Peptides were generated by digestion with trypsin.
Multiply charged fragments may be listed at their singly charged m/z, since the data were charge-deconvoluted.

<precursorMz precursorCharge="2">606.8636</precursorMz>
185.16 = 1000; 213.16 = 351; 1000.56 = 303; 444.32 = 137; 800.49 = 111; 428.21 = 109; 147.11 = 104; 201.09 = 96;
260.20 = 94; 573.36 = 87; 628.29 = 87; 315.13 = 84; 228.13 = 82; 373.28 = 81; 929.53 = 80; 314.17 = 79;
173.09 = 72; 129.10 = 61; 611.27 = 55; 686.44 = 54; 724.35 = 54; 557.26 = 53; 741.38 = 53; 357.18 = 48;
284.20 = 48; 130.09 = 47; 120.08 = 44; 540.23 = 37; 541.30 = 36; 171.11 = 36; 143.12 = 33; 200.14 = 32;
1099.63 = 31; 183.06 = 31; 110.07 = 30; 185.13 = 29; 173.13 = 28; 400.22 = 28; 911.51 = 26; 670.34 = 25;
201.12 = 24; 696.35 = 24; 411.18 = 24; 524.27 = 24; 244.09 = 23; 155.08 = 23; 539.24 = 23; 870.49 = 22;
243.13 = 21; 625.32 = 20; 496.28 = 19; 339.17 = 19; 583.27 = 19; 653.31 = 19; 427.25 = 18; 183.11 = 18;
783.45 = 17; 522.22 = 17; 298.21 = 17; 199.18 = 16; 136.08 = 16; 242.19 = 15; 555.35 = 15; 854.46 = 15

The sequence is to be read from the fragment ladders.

The precursor is at m/z 606.8636, its charge is 2+, and its neutral mass is 1211.713 Da.

From a start of water plus a proton (19.018), the y ions read from the C-terminal end:
y1 147.11: +128.09 = K
y2 260.20: +113.09 = L/I
y3 373.28: +113.08 = L/I
y4 444.32: +71.04 = A
y5 573.36: +129.04 = E
y6 686.44: +113.08 = L/I
y7 800.49: +114.05 = N
y8 929.53: +129.04 = E
y9 1000.56: +71.03 = A
y10 1099.63: +99.07 = V
MH+ - last y ion: 113.09 = L/I

b ions read from the N-terminal end; the starting point is a proton (1.007):
b2 213.16: +212.15 = perhaps L/I + V (order unknown)
b3 284.20: +71.04 = A

Matched peptide: LVAENLEALLK. Calculated mass: 1211.713 Da. The masses do not tell L from I, so that choice is not read from the ladders.

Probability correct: 0.99
Labelled peaks: 129.10 is y1-H2O, 130.09 is y1-NH3, 143.12 is VA-CO internal, 147.11 is y1, 171.11 is VA internal, 173.09 is AE-CO internal, 185.13 is AL internal, 185.16 is a2, 200.14 is NL-CO internal, 201.09 is AE internal, 213.16 is b2, 228.13 is NL internal, 242.19 is y2-H2O, 243.13 is LE internal, 244.09 is EN internal, 260.20 is y2, 284.20 is b3, 298.21 is ALL internal, 314.17 is LEA internal, 315.13 is AEN internal, 339.17 is ENL-H2O internal, 357.18 is ENL internal, 373.28 is y3, 427.25 is LEAL internal, 428.21 is AENL internal, 444.32 is y4, 555.35 is y5-H2O, 573.36 is y5, 686.44 is y6, 783.45 is y7-NH3, 800.49 is y7, 911.51 is y8-H2O, 929.53 is y8, 1000.56 is y9, 1099.63 is y10